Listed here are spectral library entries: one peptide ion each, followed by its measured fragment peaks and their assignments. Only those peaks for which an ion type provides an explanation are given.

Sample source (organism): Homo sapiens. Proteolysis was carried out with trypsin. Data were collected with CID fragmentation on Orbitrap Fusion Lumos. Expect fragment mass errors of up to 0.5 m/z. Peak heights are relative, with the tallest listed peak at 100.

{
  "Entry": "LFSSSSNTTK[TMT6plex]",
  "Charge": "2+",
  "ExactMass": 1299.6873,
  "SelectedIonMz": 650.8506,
  "m_z": [233.15, 261.17, 330.10, 376.20, 417.09, 477.30, 478.21, 504.20, 511.91, 520.90, 578.28, 579.28, 591.30, 609.35, 641.91, 674.37, 692.46, 706.31, 762.37, 779.44, 780.29, 806.40, 824.29, 866.49, 907.45, 908.38, 925.43, 953.56, 1040.55, 1041.49],
  "i": [6, 5, 4, 36, 9, 67, 8, 9, 24, 38, 25, 3, 3, 7, 100, 5, 31, 6, 7, 44, 6, 8, 12, 21, 8, 9, 6, 17, 26, 4],
  "ann": ["a(2)+", "b(2)+", "b(3)-H2O+", "y(1)+", "b(4)-H2O+", "y(2)+", "y(2)+ isotope", "b(5)-H2O+", "y(8)-H2O++", "y(8)++", "y(3)+", "y(3)+ isotope", "b(6)-H2O+", "b(6)+", "prec-H2O++", "y(4)-H2O+", "y(4)+", "b(7)-NH3+", "y(5)-NH3+", "y(5)+", "y(5)+ isotope", "b(8)-H2O+", "b(8)+", "y(6)+", "b(9)-H2O+", "b(9)-NH3+", "b(9)+", "y(7)+", "y(8)+", "y(8)+ isotope"]
}
Probability correct: 0.99